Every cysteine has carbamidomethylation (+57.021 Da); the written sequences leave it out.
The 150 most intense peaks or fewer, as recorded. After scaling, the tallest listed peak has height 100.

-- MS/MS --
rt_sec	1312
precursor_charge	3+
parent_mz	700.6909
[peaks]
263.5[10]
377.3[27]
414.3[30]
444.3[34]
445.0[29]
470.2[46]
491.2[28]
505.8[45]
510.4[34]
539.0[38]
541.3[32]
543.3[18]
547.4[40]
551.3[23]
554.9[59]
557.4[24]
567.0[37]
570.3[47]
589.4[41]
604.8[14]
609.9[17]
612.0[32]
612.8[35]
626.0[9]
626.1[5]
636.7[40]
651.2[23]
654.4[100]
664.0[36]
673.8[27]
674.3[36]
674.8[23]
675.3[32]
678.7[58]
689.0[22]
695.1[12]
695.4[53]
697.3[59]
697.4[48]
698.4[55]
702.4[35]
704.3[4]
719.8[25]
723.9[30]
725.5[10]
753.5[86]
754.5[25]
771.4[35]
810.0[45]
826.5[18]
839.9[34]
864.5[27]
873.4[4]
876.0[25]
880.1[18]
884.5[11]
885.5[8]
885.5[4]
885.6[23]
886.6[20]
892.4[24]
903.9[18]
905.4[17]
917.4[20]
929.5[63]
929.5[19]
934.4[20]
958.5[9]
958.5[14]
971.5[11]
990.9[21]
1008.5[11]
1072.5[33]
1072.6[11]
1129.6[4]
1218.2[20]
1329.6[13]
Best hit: RLDGVIVMSGDMEPWGIPK 99%
Mods: none
Formula: C93H150N24O27S2
Error: -1.7 ppm
Bond coverage: 9 of 18
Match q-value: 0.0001
Observed mass: 2099.051 Da
Order not shown by the fragments: R1-V5, D11-M12, P14-W15, G16-K19
Peak assignments: 654.4: b(6) | 753.5: b(7) | 697.3: y(6) | 674.3: y(12)^2 | 1072.5: y(9) | 541.3: b(5) | 723.9: y(13)^2 | 414.3: y(4) | 377.3: b(7)^2 | 754.5: b(7) M+1 | 826.5: y(7) | 695.1: precursor-18^3 | 971.5: b(9) | 884.5: b(8) | 725.5: a(7) | 885.5: b(8) M+1 | 1129.6: y(10)

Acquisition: The biological material was derived from Saccharomyces cerevisiae. Sample details: strain: BY4741; material: isolated vacuoles; genotype: vps35 deletion; time: stationary phase. Digestion protease: trypsin. The fragment scans are low resolution (about ±0.5 m/z).